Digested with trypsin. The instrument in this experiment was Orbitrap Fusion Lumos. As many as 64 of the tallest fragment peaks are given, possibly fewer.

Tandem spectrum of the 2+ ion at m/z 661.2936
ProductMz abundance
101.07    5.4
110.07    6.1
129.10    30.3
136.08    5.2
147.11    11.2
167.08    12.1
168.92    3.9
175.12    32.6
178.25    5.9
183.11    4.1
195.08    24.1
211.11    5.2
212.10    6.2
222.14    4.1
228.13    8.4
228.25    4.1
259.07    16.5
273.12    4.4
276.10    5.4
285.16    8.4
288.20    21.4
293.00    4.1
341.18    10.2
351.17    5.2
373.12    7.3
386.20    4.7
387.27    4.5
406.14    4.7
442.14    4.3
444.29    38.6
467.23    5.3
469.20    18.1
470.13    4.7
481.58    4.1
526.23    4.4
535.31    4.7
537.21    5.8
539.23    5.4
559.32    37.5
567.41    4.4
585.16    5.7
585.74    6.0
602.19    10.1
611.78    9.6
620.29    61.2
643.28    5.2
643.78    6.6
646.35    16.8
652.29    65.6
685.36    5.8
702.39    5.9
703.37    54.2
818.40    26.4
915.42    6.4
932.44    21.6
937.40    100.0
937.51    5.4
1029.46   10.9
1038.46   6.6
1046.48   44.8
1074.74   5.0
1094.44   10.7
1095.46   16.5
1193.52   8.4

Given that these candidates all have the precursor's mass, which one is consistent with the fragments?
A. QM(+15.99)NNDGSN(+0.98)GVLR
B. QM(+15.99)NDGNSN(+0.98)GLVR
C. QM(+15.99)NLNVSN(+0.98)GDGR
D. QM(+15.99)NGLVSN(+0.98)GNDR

Answer A: QM(+15.99)NNDGSN(+0.98)GVLR. Ion matches (b and y): 12 for A, 9 for B, 5 for C and 5 for D.

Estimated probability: 99%
Marked peaks:
652.29 p-H2O 2+
703.37 y7
1046.48 y10
444.29 y4
559.32 y5
175.12 y1
818.40 y8
932.44 y9
288.20 y2
646.35 y6
259.07 b2-NH3
1029.46 y10-NH3
602.19 b5-NH3
1193.52 y11
373.12 b3-NH3
915.42 y9-NH3
212.10 b2-CH4SO
685.36 y7-H2O
101.07 a1
276.10 b2
387.27 y3